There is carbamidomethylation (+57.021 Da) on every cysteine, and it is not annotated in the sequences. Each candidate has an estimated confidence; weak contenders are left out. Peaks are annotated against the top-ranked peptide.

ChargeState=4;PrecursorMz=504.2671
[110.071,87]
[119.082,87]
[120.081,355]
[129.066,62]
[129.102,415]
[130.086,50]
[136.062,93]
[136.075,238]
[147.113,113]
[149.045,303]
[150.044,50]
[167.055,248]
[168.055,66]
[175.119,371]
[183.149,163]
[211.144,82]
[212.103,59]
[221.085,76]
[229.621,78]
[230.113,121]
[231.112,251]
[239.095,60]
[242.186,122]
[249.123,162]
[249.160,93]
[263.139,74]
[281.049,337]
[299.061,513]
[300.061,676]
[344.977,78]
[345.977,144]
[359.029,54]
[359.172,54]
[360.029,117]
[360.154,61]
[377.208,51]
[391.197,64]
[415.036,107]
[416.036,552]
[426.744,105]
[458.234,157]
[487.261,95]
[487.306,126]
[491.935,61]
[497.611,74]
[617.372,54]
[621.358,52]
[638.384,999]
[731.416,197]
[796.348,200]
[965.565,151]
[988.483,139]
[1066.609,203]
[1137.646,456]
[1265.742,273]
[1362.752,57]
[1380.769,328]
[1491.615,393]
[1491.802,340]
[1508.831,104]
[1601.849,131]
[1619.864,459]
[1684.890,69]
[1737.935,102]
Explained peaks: [(110.071, "immonium H"), (120.081, "immonium F"), (175.119, "y1"), (249.123, "a2"), (360.154, "b3-18"), (377.208, "y6^2"), (426.744, "y7^2"), (621.358, "y5-17"), (638.384, "y5"), (965.565, "y8"), (1066.609, "y9"), (1137.646, "y10"), (1265.742, "y11"), (1362.752, "y12-18"), (1380.769, "y12"), (1491.802, "y13-17"), (1508.831, "y13"), (1619.864, "y14-17"), (1737.935, "y15")]
Peptide candidates: {"EFTQQN(deam)KATLVDHGIRR": "95%"}
Calculated monoisotopic mass: 2013.0392 Da
Bonds covered: 11 of 16
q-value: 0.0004
Protein match: Acetyl-CoA carboxylase 1 (ACACA, Q13085)
Location: 1310-1326
Order not shown by the fragments: E1-F2, T3-Q4, H13-R16

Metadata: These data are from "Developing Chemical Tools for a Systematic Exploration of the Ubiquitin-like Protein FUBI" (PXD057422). Sample: Homo sapiens. Experimental condition: strain: HEK293T; material: cell lysate pulldown; extract: neutravidin affinity pulldown. Protease used: trypsin. Which instrument? Orbitrap Exploris 480. Fragment peaks have been charge-reduced to 1+ wherever their charge could be determined.